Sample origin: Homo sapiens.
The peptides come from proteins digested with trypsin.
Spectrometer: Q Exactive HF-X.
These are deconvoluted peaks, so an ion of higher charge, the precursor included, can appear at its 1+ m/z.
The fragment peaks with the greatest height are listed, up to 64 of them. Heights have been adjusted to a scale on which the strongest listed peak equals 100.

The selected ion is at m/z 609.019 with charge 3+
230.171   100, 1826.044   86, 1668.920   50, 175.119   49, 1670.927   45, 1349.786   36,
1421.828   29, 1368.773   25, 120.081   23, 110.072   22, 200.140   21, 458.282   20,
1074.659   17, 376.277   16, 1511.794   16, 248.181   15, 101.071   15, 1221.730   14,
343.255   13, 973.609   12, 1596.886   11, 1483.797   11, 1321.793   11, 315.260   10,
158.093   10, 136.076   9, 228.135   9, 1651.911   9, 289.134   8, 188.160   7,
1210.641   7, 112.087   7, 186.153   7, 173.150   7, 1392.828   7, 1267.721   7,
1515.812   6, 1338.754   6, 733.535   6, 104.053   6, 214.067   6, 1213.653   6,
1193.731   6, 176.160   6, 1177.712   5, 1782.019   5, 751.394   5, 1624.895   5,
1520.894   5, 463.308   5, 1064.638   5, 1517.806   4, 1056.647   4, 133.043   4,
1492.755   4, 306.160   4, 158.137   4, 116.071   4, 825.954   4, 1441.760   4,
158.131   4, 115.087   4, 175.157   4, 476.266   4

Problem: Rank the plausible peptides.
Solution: [TMT6plex]-LDTGK[TMT6plex]TFQAVMR (99%)

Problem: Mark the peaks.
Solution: 175.12 (y1); 306.16 (y2); 476.27 (y4); 751.39 (y6); 343.26 (b1); 458.28 (b2); 973.61 (b5); 1074.66 (b6); 1221.73 (b7); 1349.79 (b8); 158.09 (y1-NH3); 289.13 (y2-NH3); 1056.65 (b6-H2O); 315.26 (a1); 1193.73 (a7); 1321.79 (a8); 101.07 (imm. Q); 104.05 (imm. M); 112.09 (imm. R-NH3); 120.08 (imm. F); 230.17 (intact tag)